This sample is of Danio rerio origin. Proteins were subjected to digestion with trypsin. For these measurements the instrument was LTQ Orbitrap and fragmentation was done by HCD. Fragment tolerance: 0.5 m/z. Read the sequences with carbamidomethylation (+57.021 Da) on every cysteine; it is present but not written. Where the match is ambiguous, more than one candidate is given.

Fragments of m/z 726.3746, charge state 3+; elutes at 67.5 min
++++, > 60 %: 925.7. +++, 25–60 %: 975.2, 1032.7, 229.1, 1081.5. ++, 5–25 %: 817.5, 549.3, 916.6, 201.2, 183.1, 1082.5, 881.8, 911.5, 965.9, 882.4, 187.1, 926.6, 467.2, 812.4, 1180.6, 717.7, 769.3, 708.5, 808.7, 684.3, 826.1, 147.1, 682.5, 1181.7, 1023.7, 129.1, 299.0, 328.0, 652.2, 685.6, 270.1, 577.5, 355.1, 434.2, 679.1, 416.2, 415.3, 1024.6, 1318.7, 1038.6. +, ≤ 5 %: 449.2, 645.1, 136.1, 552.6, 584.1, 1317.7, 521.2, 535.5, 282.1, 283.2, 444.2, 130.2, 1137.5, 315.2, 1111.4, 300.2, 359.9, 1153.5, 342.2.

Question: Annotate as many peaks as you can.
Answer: 147.1 (y(1)+), 434.2 (y(4)+), 521.2 (y(5)+), 684.3 (y(6)+), 812.4 (y(7)+), 911.5 (y(8)+), 1081.5 (y(10)+), 1180.6 (y(11)+), 1317.7 (y(12)+), 817.5 (y(15)++), 881.8 (y(16)++), 925.7 (y(17)++), 975.2 (y(18)++), 1032.7 (y(19)++), 229.1 (b(2)+), 415.3 (b(4)+), 645.1 (b(6)+), 1153.5 (b(11)+), 577.5 (b(11)++), 129.1 (y(1)-H2O+), 416.2 (y(4)-H2O+), 201.2 (a(2)+), 136.1 (immonium Y), 1082.5 (y(10)+ 13C), 1181.7 (y(11)+ 13C)

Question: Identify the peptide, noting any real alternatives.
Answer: {"LDVSETNTHVGLVQYSSTVK": "almost certain, 99%"}

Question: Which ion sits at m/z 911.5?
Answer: m/z 911.5: y(8)+, the last 8 residues (VQYSSTVK), charge 1+.

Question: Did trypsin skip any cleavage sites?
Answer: No, none.

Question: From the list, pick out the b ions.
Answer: b2, b4, b6 and b11.